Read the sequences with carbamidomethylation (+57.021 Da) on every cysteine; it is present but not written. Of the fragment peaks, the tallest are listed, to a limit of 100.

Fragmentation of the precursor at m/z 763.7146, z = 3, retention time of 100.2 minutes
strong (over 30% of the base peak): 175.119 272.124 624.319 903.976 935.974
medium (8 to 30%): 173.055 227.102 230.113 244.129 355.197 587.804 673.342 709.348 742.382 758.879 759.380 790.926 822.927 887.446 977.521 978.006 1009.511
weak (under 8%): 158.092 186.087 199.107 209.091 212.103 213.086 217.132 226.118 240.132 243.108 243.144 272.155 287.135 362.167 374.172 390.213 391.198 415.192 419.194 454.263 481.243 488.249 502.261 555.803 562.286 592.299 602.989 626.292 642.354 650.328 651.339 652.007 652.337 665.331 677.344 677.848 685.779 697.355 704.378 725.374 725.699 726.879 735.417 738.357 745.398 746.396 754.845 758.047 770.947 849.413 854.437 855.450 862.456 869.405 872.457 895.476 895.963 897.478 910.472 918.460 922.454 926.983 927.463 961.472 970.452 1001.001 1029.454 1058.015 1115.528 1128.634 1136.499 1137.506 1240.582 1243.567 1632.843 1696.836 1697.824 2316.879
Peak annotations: 175.12 [y1]; 961.47 [y8]; 481.24 [y8++]; 587.80 [y10++]; 709.35 [y12++]; 758.88 [y13++]; 822.93 [y14++]; 887.45 [y15++]; 935.97 [y16++]; 1009.51 [y17++]; 673.34 [y17+++]; 725.37 [y19+++]; 173.06 [b2]; 272.12 [b3]; 419.19 [b4]; 872.46 [b8]; 1115.53 [b10]; 1058.02 [b19++]; 158.09 [y1-NH3]; 897.48 [y8-CH4SO]; 555.80 [y10-CH4SO++]; 677.34 [y12-CH4SO++]; 726.88 [y13-CH4SO++]; 790.93 [y14-CH4SO++]; 855.45 [y15-CH4SO++]; 903.98 [y16-CH4SO++]; 926.98 [y16-H2O++]; 927.46 [y16-NH3++]; 1001.00 [y17-NH3++]; 854.44 [b8-H2O]; 244.13 [a3]; 391.20 [a4]; 742.38 [precursor-CH4SO+++]; 758.05 [precursor-NH3+++]; 199.11 [int(PE-CO)]; 209.09 [int(PE-H2O)]; 227.10 [int(PE)]; 355.20 [int(PEK)]; 374.17 [int(FPE)]; 454.26 [int(PEKV)]; 697.36 [int(PEKVNE)]; 677.85 [y12-CH4SO++ isotope]; 759.38 [y13++ isotope]
Top candidate: DGVFPEKVNEGRPM(ox)VNTIDR (prob. 0.99)
Molecular formula: C97H157N29O33S | Calculated mass: 2288.1219 Da | Precursor mass error: +0.0 ppm | Share of listed intensity explained: 74% | Cleavages seen: 11 of 19 | Observed mass: 2288.122 Da

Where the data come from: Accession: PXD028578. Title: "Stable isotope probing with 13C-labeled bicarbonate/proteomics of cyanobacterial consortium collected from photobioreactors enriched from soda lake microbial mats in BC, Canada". Taxonomy: Phormidium sp. OSCR. Conditions of this sample: material: cell pellet; treatment: 13C-bicarbonate (2% 13C); setting: stirred photobioreactor, 16:8 h light:dark. Digestion enzyme: trypsin. The measurements used Q Exactive as the mass spectrometer and HCD for fragmentation.